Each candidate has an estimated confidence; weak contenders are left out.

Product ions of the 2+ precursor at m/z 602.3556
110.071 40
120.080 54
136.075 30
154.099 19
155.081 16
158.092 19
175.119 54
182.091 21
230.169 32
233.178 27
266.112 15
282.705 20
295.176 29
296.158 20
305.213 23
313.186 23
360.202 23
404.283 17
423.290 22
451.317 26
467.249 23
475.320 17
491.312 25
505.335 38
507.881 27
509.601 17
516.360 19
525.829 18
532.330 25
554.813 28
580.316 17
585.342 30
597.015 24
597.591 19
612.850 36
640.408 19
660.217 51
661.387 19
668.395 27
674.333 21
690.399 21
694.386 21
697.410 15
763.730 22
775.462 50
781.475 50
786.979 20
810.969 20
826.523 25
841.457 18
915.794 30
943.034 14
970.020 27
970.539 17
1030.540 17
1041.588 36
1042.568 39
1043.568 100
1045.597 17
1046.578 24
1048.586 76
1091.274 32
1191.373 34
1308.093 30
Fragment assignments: 120.080 is imm. F, 175.119 is y1, 781.475 is b4, 505.335 is b2, 136.075 is imm. Y, 668.395 is b3, 305.213 is intact tag, 158.092 is y1-17, 640.408 is a3
Proposed sequence: (+304.21)-SLYLFTR
Posterior probability: 0.40

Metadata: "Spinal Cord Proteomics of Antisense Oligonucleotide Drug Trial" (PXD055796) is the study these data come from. Organism: Homo sapiens. Sample conditions: run type: fraction series; material: spinal cord tissue; extract: high-pH reversed-phase peptide fraction; fraction: 24. Enzyme used for proteolysis: trypsin. The instrument was Orbitrap Astral, and the fragmentation method was HCD.